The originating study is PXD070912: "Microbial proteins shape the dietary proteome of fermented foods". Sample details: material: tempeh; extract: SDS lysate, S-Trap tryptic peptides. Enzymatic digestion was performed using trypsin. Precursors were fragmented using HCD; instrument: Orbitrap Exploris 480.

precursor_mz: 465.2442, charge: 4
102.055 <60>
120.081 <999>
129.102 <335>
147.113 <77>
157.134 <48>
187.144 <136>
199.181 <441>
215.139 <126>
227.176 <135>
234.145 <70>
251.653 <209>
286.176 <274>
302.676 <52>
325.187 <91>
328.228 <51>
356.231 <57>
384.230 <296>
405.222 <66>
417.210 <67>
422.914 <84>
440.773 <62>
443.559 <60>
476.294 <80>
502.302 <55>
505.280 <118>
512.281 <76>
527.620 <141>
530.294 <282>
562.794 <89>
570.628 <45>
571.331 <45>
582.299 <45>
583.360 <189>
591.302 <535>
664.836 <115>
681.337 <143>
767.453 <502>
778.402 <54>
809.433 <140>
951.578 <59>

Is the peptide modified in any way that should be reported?
No, none.

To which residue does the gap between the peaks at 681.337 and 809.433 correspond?
A residue mass of 128.095, that of lysine (K), matches the observed gap of 128.096.

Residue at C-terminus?
K = lysine.

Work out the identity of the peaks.
y1 +K = 147.113, y2 +S = 234.145, y5 +WNF = 681.337, y6 +K = 809.433, y6++ = 405.222, y8++ +SI = 505.280, y9++ +D = 562.794, y10++ +G = 591.302, y11++ +F = 664.836, y11+++ = 443.559, y14++ +GGL = 778.402, b5 = 417.210, b6 +L = 530.294, y1-H2O = 129.102, y10-H2O++ = 582.299, b6-H2O = 512.281, a6 = 502.302, KGGL internal = 356.231, Imm-F = 120.081

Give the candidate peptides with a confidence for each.
SSKGGLFGDSIKWNFSK [firm, 99%]

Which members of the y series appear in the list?
y1, y2, y5, y6, y8, y9, y10, y11 and y14.

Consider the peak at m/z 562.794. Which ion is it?
It is y9++ at m/z 562.794: the last 9 residues (DSIKWNFSK), charge 2+.

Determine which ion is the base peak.
What appears at m/z 120.081 is Imm-F, namely the immonium ion of phenylalanine.

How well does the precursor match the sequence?
+3.0 ppm, based on a calculated m/z of 465.2428.